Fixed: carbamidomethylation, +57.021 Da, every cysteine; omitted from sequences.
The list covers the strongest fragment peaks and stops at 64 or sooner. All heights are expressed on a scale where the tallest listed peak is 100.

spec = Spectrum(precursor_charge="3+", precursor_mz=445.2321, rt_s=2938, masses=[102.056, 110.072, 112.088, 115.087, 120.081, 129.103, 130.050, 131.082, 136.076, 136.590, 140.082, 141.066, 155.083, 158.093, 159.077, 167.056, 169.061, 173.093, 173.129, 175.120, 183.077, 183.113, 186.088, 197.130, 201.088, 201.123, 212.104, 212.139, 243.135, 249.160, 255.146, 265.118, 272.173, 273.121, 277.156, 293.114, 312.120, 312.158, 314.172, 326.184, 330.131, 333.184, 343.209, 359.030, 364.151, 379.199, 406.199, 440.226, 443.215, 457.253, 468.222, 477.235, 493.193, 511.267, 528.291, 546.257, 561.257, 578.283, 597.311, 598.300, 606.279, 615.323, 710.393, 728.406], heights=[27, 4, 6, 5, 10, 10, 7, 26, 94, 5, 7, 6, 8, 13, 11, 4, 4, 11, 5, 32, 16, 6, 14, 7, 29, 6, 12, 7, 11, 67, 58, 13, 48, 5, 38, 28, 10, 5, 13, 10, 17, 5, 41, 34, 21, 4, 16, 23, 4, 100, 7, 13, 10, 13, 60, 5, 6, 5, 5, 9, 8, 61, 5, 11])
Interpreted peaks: 102.056 immonium E | 112.088 immonium R-NH3 | 131.082 int. SA-CO | 136.076 immonium Y | 136.590 y2++ | 141.066 int. SA-H2O | 158.093 y1-NH3 | 159.077 int. SA | 173.093 int. EA-CO | 173.129 int. LS-CO | 175.120 y1 | 183.077 int. EA-H2O | 183.113 int. LS-H2O | 186.088 int. AN | 201.088 int. EA | 201.123 int. LS | 243.135 int. EL | 249.160 a2 | 255.146 y2-NH3 | 265.118 int. YE-CO | 272.173 y2 | 273.121 int. SAN | 277.156 b2 | 293.114 int. YE | 312.120 int. EAE-H2O | 314.172 int. AEL | 326.184 y3-NH3 | 330.131 int. EAE | 343.209 y3 | 364.151 int. YEA | 406.199 b3 | 440.226 y4-NH3 | 443.215 int. EAEL | 457.253 y4 | 477.235 b4 | 493.193 int. YEAE | 511.267 y5-NH3 | 528.291 y5 | 578.283 a5 | 597.311 y6-H2O | 598.300 y6-NH3 | 606.279 b5 | 615.323 y6 | 710.393 y7-H2O | 728.406 y7
Match: LYEAELSANAPR [firm]
PTMs: none; Precursor error: +5.3 ppm; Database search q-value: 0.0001; Protein's organism: Kuenenia stuttgartiensis; Order not fixed by the main ion series: L1-Y2

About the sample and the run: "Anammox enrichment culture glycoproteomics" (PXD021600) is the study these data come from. The study's record names Candidatus Kuenenia stuttgartensis and Candidatus Brocadia sapporoensis. Conditions of this sample: material: enrichment culture biomass. The proteins were cleaved with trypsin. Tandem mass spectra were obtained on Q Exactive by means of HCD fragmentation.